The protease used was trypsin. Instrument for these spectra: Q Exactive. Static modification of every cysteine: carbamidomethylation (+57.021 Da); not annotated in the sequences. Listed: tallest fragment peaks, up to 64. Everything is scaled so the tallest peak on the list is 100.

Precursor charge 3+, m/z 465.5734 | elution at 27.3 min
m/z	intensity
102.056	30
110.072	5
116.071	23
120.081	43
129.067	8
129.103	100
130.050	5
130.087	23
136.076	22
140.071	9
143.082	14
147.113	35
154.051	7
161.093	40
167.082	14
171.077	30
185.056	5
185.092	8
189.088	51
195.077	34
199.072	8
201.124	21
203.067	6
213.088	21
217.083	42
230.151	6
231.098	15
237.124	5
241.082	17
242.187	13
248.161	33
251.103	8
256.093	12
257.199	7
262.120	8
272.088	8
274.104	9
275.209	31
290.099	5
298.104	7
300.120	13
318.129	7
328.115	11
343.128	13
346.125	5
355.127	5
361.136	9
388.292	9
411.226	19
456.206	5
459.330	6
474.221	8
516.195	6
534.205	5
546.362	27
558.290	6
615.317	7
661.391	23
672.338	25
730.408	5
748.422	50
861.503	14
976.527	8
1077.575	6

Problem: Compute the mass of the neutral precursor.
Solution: Neutral mass = 3 × (m/z − 1.00728) = 1393.698 Da.

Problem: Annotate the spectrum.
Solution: 102.056 is imm. E; 129.103 is y1-18; 130.087 is y1-17; 147.113 is y1; 161.093 is a2; 171.077 is b2-18; 189.088 is b2; 256.093 is internal DSA-18; 257.199 is y2-18; 272.088 is internal SDS-18; 274.104 is internal DSA; 275.209 is y2; 290.099 is internal SDS; 300.120 is b3-18; 318.129 is b3; 328.115 is internal ETD-18; 346.125 is internal ETD; 361.136 is internal SDSA; 388.292 is y3; 459.330 is y4; 516.195 is b5-18; 534.205 is b5; 546.362 is y5; 661.391 is y6; 730.408 is y7-18; 748.422 is y7; 861.503 is y8; 976.527 is y9; 1077.575 is y10

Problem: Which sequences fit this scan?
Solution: TSETDLSDSALKK
Chance of being right: 0.99

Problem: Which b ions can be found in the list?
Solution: b2, b3 and b5.

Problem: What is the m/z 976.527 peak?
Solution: The ion y9 gives the peak at m/z 976.527; it corresponds to the last 9 residues (DLSDSALKK), charge 1+.